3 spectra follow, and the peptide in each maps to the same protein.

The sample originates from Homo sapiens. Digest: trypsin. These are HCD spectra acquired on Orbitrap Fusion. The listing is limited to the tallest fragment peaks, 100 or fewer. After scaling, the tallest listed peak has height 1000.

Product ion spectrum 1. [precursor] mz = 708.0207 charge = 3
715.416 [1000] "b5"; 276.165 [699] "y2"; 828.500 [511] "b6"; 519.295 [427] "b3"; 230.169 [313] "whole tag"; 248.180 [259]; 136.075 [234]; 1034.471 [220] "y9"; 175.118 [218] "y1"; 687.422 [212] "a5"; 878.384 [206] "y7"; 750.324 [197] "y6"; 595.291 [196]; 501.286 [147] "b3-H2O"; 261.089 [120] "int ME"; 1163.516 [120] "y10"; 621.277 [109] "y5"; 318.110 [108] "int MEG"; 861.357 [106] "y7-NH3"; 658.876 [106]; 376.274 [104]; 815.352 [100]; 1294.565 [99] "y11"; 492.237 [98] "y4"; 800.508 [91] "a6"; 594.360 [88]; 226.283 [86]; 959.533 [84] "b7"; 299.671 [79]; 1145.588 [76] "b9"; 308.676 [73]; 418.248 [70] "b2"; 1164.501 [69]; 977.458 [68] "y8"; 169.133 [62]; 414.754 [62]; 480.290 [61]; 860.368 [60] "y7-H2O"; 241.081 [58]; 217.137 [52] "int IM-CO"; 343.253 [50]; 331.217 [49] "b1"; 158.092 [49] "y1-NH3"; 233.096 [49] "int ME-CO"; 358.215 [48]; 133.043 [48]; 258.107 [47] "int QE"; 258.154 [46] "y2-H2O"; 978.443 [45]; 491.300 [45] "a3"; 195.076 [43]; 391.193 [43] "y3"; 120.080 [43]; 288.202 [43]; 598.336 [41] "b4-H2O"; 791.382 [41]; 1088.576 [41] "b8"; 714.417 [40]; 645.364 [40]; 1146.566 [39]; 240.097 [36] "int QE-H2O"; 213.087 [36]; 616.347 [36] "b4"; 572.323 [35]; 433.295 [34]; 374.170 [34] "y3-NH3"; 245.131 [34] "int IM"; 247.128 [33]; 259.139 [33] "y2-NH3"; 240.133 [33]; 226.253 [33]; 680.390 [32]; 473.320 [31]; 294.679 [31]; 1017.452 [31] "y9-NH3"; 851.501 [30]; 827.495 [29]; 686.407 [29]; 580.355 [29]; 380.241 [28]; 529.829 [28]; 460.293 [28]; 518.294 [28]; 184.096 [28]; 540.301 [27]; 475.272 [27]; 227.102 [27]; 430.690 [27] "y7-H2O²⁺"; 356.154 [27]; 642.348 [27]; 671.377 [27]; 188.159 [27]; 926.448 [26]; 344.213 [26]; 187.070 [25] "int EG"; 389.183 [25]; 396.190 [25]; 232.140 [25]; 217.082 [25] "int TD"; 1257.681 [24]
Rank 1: [+229.1629]-TSTPVIMEGVQEETDTR (prob. 99%)

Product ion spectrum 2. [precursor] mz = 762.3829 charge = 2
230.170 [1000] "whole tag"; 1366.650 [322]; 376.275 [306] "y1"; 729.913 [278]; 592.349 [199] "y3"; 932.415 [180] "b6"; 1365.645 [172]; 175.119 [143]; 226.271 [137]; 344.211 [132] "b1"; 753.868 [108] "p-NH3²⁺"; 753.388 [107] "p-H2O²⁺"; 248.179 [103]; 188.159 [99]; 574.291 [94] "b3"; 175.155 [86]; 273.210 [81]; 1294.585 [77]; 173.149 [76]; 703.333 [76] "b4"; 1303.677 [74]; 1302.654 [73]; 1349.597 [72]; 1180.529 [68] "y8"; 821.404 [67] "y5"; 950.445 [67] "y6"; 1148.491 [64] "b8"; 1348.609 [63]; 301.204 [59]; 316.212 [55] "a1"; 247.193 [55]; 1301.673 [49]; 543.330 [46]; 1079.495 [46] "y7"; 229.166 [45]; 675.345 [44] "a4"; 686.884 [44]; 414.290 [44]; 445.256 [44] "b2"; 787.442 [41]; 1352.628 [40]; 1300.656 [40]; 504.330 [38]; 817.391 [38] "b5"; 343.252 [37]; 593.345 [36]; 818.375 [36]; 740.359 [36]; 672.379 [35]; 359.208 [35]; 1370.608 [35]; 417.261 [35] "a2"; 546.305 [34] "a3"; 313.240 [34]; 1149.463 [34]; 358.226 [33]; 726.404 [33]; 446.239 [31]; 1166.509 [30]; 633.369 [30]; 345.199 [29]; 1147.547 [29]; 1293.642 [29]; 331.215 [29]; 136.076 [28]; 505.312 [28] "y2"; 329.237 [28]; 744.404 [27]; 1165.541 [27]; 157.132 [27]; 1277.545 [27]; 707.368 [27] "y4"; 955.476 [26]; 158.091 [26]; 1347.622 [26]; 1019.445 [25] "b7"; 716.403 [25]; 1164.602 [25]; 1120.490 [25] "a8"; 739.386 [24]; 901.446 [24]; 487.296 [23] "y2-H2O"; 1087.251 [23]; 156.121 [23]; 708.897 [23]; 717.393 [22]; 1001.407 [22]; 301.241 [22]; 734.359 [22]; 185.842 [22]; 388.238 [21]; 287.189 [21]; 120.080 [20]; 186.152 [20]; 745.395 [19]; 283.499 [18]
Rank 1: [+229.1629]-NTEENDSEK[+229.1629] (prob. 99%)

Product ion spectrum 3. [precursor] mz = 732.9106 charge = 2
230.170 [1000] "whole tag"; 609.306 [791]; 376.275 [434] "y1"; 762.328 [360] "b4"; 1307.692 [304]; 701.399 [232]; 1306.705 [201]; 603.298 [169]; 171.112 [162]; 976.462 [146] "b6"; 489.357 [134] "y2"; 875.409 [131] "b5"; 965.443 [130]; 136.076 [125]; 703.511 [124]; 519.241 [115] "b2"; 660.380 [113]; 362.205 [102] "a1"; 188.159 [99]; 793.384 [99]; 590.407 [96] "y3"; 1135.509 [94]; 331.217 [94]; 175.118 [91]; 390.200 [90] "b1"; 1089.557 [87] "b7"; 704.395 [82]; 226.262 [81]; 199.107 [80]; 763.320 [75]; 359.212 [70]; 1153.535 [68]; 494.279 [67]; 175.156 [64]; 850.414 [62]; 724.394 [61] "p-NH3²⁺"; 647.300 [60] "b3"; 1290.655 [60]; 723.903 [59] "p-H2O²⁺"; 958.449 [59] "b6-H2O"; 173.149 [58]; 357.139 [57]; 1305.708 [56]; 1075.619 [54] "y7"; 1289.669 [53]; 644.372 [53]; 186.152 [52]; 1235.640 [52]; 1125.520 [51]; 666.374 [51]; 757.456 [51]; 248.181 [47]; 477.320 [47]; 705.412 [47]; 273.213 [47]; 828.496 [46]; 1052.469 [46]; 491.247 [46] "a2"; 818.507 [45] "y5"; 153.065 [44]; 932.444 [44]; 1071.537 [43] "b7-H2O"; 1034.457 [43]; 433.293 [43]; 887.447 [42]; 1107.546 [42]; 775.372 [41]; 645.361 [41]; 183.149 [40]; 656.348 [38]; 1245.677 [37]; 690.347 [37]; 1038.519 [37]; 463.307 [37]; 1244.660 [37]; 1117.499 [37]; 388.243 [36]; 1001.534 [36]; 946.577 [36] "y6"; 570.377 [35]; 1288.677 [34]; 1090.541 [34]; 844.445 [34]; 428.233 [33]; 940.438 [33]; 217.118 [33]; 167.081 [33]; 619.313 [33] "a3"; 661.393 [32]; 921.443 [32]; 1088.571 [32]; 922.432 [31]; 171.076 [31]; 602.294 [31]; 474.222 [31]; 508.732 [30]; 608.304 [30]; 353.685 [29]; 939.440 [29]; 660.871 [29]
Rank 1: [+229.1629]-C[+57.0215]EQDLTIK[+229.1629] (prob. 99%)

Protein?
Biorientation of chromosomes in cell division protein 1-like 1 (BOD1L1, Q8NFC6).